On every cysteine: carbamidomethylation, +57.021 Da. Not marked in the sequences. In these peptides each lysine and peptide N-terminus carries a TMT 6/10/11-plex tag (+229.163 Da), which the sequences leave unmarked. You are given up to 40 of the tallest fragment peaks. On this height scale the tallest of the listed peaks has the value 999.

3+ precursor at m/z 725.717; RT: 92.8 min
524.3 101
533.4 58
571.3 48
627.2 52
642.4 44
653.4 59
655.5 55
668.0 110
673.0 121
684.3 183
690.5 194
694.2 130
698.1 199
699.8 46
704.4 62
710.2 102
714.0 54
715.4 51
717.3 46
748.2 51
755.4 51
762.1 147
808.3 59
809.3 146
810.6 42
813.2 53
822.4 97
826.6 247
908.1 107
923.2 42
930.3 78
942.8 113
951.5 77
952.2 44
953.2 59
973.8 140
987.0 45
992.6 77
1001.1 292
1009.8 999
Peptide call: SSEFENIKEEYSVR
Assignment confidence: near certain
Mods: only the fixed ones
Calculated mass: 2174.1261 Da
Bonds covered: 8 of 13
Protein: Protein disulfide-isomerase A5 (PDIA5, Q14554)
Observed mass: 2174.129 Da
Cleavage: one end was not made by the enzyme
Fragment assignments: y4 at 524.3, b3 at 533.4, y5 at 653.4, y9 2+ at 684.3, b9 2+ at 762.1, b5 at 809.3, y11 2+ at 822.4, b10 2+ at 826.6, b11 2+ at 908.1, y13 2+ at 930.3, b12-H2O 2+ at 942.8, b12 2+ at 951.5, b13 2+ at 1001.1

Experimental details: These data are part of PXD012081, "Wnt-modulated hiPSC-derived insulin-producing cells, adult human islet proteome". Origin (species): Homo sapiens. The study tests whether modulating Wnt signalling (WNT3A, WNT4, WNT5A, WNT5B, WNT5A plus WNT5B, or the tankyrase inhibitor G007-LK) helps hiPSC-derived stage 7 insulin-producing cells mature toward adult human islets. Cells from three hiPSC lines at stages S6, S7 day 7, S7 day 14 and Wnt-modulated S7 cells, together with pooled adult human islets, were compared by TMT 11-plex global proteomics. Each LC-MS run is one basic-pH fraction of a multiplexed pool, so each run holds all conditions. Sample details: run type: fraction series; material: hiPSC-derived pancreatic endocrine cells and adult pancreatic islets (mixed in TMT pool); extract: basic pH reversed-phase peptide fraction. The protein sample was treated with trypsin for digestion. These are CID spectra acquired on Orbitrap Fusion. Fragment tolerance: 0.5 m/z.